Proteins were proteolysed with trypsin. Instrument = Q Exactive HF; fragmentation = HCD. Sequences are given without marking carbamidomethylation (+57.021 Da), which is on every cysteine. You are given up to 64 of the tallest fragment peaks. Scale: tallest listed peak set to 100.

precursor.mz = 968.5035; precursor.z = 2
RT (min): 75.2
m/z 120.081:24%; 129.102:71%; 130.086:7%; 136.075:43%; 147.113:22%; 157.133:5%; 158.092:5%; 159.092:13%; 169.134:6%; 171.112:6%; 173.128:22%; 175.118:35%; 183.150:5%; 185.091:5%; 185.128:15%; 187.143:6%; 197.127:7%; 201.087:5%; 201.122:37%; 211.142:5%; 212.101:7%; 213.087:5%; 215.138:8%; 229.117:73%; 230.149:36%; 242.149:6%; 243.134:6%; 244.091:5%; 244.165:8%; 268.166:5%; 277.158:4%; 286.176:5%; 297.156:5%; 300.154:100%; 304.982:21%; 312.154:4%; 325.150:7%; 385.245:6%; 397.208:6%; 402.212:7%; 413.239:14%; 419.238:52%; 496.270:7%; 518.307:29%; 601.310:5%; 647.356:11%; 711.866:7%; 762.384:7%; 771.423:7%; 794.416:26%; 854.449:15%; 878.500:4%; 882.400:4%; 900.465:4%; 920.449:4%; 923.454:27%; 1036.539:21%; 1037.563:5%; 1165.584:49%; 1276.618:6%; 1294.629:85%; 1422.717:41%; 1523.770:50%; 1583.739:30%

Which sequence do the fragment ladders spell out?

For precursor m/z 968.5035 and charge 2+: neutral mass 1934.992 Da.

y ladder, read from the C-terminal end, beginning with water plus a proton (19.018):
y1 175.118: +156.100 = R
y3 419.238: +244.120 = possibly F + P, or L/I + M
y4 518.307: +99.069 = V
y6 794.416: +276.109 = possibly E + F
y7 923.454: +129.038 = E
y8 1036.539: +113.085 = L/I
y9 1165.584: +129.045 = E
y10 1294.629: +129.045 = E
y11 1422.717: +128.088 = K
y12 1523.770: +101.053 = T
Difference between MH+ and the last y ion: 412.23 = a gap (residues unknown)

For the b series, read from the N-terminus and start from a proton (1.007):
b2 229.117: +228.110 = possibly D + L/I, or E + V, or M + P
b3 300.154: +71.037 = A
b4 413.239: +113.085 = L/I
b? 771.423: +358.184 = a gap (residues unknown)
b? 900.465: +129.042 = E

So far the sequence reads [228.110 Da]ALTKEELE[276.109 Da]V[244.120 Da]R, with masses in place of the unread parts. Any L could be I.

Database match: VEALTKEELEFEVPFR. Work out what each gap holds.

228.110 = VE (calculated 228.111)
276.109 = FE (calculated 276.111)
244.120 = PF (calculated 244.121)
Total: 1934.999 Da calculated, 1934.992 Da from the precursor.

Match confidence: 0.99
Matched peaks:
mz,ion
120.081,imm. F
157.133,internal AL-28
158.092,y1-17
169.134,internal VP-28
175.118,y1
185.128,internal AL
187.143,internal LT-28
197.127,internal VP
201.087,internal EA
201.122,a2
215.138,internal LT
229.117,b2
230.149,internal TK
243.134,internal EL
268.166,internal ALT-18
286.176,internal ALT
300.154,b3
385.245,a4
402.212,y3-17
413.239,b4
419.238,y3
496.270,b5-18
518.307,y4
711.866,y11(2+)
762.384,y12(2+)
771.423,b7
794.416,y6
854.449,y14(2+)
900.465,b8
923.454,y7
1036.539,y8
1165.584,y9
1276.618,y10-18
1294.629,y10
1422.717,y11
1523.770,y12